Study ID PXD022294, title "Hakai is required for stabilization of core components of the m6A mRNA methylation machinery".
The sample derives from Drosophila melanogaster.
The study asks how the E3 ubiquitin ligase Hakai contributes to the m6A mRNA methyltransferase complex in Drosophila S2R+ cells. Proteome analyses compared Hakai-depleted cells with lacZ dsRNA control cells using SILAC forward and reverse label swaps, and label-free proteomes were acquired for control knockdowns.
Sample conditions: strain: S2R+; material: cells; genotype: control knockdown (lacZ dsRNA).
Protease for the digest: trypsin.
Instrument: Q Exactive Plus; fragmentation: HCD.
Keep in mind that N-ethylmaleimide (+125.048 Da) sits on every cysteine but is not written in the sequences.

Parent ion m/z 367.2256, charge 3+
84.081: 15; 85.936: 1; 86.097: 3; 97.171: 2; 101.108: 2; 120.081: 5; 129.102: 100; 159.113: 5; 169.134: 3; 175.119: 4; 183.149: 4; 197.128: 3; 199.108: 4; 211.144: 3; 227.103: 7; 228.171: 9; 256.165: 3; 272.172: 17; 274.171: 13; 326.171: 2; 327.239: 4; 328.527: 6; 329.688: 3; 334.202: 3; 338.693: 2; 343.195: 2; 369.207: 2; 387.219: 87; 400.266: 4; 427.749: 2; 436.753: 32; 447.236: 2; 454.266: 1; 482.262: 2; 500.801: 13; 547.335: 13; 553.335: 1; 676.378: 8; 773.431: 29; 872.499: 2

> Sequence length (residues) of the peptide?
9 residues in total.

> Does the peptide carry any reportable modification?
No, none to report.

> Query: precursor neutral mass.
Evaluating 3 × (m/z − 1.00728) gives 1098.655 Da.

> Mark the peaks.
ion	m/z
y1	175.12
y2	272.17
y3	400.27
y4	547.34
y4++	274.17
y5	676.38
y5++	338.69
y6	773.43
y6++	387.22
y7	872.50
y7++	436.75
y8++	500.80
y8+++	334.20
b2	228.17
b3	327.24
b5	553.34
y5-H2O++	329.69
y7-H2O++	427.75
b2-NH3	211.14
int VP-CO	169.13
int VP	197.13
int PE-CO	199.11
int PE	227.10
int VPE	326.17
int KVPE	454.27
imm(K-NH3)	84.08
imm(K)	101.11
imm(F)	120.08

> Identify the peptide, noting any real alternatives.
VKVPEFKPR
Confidence in the match: almost certain, 99%
Other candidates: none in contention